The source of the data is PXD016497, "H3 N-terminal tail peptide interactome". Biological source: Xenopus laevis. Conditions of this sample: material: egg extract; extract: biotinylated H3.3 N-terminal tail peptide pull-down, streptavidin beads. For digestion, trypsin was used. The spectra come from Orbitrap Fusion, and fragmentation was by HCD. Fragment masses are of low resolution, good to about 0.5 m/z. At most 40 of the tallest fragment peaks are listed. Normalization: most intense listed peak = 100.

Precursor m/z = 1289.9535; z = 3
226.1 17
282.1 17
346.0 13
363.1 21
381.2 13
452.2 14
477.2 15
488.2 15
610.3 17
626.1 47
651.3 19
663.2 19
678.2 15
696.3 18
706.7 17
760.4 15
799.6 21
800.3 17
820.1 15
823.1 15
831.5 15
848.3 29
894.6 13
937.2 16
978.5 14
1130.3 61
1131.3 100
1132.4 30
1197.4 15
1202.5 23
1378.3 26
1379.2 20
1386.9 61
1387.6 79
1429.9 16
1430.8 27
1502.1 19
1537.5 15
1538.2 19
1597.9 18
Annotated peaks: b3-17 346.0, b3 363.1, y5 626.1, b6-18 678.2, b6 696.3, y15^2 799.6, b8-18 848.3, b9 937.2, b21-18^2 978.5, y10 1131.3, y10 isotope 1132.4, y11 1202.5, y28^2 1386.9, y13 or y29^2 1429.9, y15 1597.9
Possible peptides:
#1 NFTMDSVAAASPPSVAAATPSAPQPAVQAPGSTYPNHMK as its M+1 isotope | 0.40
#2 NFTMDSVAAASPPSVAAATPSAPQ(+0.98)PAVQAPGSTYPNHMK | 0.15
Precursor neutral mass: 3866.839 Da (M+1 peak)